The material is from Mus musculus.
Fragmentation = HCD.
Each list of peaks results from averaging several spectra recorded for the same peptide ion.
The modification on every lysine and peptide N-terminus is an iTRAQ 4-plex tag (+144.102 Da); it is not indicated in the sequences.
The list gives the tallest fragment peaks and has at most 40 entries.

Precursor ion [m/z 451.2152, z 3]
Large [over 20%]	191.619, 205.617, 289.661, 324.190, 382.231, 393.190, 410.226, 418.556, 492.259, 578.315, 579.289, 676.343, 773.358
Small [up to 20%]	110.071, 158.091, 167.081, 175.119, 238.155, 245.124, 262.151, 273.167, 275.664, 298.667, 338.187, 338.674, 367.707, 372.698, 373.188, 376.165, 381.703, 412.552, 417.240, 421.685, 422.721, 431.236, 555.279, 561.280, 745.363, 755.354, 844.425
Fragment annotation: y1+ = 175.119, y2+ = 262.151, y3+ = 393.190, y4+ = 492.259, y5+ = 579.289, y6+ = 676.343, y6++ = 338.674, b2+ = 273.167, b3+ = 410.226, b3++ = 205.617, y1-NH3+ = 158.091, y2-NH3+ = 245.124, y3-NH3+ = 376.165, y5-H2O+ = 561.280, y7-H3PO4+ = 745.363, y7-H3PO4++ = 373.188, y8-H3PO4+ = 844.425, y8-H3PO4++ = 422.721, b5-H3PO4+ = 578.315, b5-H3PO4++ = 289.661, b6-H3PO4++ = 338.187, b7-H3PO4++ = 381.703, b7-H2O++ = 421.685, b8-H3PO4++ = 431.236, a3+ = 382.231, precursor-H3PO4+++ = 418.556, H immonium = 110.071
Candidates, best first:
1. AGHVS[Phospho]PSVMSR (very strong)
PTMs: phosphorylation on S5; Bond coverage: 8 of 10; Order taken from the database: A1-G2, V4-S5